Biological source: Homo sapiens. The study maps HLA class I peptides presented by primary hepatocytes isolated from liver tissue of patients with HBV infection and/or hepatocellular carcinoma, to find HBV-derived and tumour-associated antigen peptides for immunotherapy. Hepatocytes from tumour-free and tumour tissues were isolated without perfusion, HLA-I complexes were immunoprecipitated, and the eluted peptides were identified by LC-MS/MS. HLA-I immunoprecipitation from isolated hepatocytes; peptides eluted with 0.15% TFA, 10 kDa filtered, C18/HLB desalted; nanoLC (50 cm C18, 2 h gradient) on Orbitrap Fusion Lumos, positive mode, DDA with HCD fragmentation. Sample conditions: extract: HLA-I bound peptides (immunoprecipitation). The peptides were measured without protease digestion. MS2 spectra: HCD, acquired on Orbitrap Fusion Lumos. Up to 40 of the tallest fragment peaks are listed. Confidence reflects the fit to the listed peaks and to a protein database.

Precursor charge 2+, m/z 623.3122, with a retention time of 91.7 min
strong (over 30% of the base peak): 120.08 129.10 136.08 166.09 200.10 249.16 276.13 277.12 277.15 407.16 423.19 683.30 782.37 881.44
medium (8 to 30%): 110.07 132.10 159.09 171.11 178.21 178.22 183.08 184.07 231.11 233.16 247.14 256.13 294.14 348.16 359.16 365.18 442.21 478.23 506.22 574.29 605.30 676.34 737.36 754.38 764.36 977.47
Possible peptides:
- YLFGSDVVAQF (confidence 99%)
Modifications: none | Monoisotopic mass: 1244.6077 Da | Share of listed intensity explained: 71% | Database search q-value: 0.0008 | Protein: Serine/threonine-protein phosphatase 4 catalytic subunit (PPP4C, P60510) | Protein positions: 215-225 | Stretches of unproven order: Y1-L2, F3-D6
Peak labels:
120.08 → imm F
136.08 → imm Y
166.09 → y1
171.11 → internal-VA
200.10 → internal-AQ
249.16 → a2
276.13 → y2-18
277.12 → y2-17
277.15 → b2
294.14 → y2
348.16 → y3-17
359.16 → internal-GSDV
365.18 → y3
407.16 → internal-FGSD
683.30 → b6
754.38 → a7
764.36 → b7-18
782.37 → b7
881.44 → b8